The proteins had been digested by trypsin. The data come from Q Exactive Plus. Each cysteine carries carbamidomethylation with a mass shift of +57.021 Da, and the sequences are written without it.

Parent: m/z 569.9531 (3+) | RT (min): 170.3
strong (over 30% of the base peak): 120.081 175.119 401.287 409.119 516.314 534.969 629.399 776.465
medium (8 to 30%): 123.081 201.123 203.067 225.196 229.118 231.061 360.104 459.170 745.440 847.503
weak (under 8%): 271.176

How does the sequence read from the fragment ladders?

Taking the precursor at m/z 569.9531 with its charge of 3+, we get a neutral mass of 1706.837 Da.

Starting from water plus a proton (19.018), the y series reads from the C-terminus:
y1 175.119: +156.101 = R
y3 401.287: +226.168 = a mass that would fit L/I + L/I
y4 516.314: +115.027 = D
y5 629.399: +113.085 = L/I
y6 776.465: +147.066 = F
y7 847.503: +71.038 = A
Remainder from the last y ion to MH+: 860.34 = an open gap

b series, read from the N-terminus, beginning at a proton (1.007):
b2 231.061: +230.054 = a mass that would fit D + D
b3 360.104: +129.043 = E
b4 459.170: +99.066 = V

b 459.170 plus y 847.503 differs from the neutral mass plus two protons by 402.18 = an open gap

The steps fix [230.054]EV[402.18]AFLD[226.168]R, where a mass stands for residues that they leave open. L is written for L/I.

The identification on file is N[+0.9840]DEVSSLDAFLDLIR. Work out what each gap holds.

The gap of 230.054 is N[+0.9840]D, calculated 230.054.
The gap of 402.18 is SSLD, calculated 402.175.
The gap of 226.168 is LI, calculated 226.168.
The peptide's calculated mass is 1706.836 Da.

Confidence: 98%
Ions assigned: {"120.081": "imm F", "175.119": "y1", "201.123": "int SL", "203.067": "a2", "229.118": "int EV", "231.061": "b2", "271.176": "y2-17", "360.104": "b3", "401.287": "y3", "459.170": "b4", "516.314": "y4", "629.399": "y5", "776.465": "y6", "847.503": "y7"}